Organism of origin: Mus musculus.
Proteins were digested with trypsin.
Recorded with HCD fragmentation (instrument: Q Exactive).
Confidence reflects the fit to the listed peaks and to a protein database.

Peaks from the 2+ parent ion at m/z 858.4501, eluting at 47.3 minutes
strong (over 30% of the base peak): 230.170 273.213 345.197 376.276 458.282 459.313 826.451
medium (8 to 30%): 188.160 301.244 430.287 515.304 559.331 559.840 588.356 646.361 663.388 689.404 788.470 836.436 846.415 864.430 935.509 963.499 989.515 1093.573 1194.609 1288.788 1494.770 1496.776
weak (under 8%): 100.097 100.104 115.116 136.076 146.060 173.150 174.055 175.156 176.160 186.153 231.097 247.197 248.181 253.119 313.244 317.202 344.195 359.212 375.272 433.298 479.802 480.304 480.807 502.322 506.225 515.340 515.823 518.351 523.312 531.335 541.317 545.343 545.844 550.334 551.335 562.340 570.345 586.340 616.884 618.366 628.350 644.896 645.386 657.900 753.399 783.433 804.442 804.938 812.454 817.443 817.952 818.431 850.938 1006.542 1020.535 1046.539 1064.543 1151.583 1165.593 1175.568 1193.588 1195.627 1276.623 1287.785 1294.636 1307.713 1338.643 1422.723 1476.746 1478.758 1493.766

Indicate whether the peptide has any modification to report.
Yes. The peptide carries the following: a TMT 6/10/11-plex tag on the N-terminus, dioxidation on W5, oxidation on M9 and a TMT 6/10/11-plex tag on K10.

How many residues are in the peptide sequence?
10 amino acid residues.

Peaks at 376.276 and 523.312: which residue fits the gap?
The distance between the peaks is 147.036, which fits the residue mass of methionine (M) with oxidation, 147.035.

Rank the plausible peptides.
[TMT6plex]-DLTSW[Dioxidation]VTEM[Oxidation]K[TMT6plex]
Certainty: 0.90

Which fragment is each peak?
345.197 b1, 230.170 cleaved tag, 826.451 prec-CH4SO++, 459.313 y2-CH4SO, 376.276 y1, 458.282 b2, 864.430 b5, 559.331 b3, 689.404 y4-CH4SO, 430.287 a2, 836.436 a5, 588.356 y3-CH4SO, 963.499 b6, 1093.573 y7-CH4SO, 646.361 b4, 935.509 a6, 788.470 y5-CH4SO, 846.415 b5-H2O, 1064.543 b7, 531.335 a3, 1193.588 b8, 1307.713 y9-CH4SO, 618.366 a4, 541.317 b3-H2O, 523.312 y2, 1006.542 y6-CH4SO, 1165.593 a8, 1046.539 b7-H2O, 628.350 b4-H2O, 1276.623 b9-CH4SO, 317.202 a1, 1175.568 b8-H2O, 753.399 y4, 506.225 internal TSW[Dioxidation]V

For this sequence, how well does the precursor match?
The m/z should be 858.4499 in theory, so the error is +0.2 ppm.

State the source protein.
Spectrin alpha chain, non-erythrocytic 1 (Sptan1, P16546), residues 372 to 381.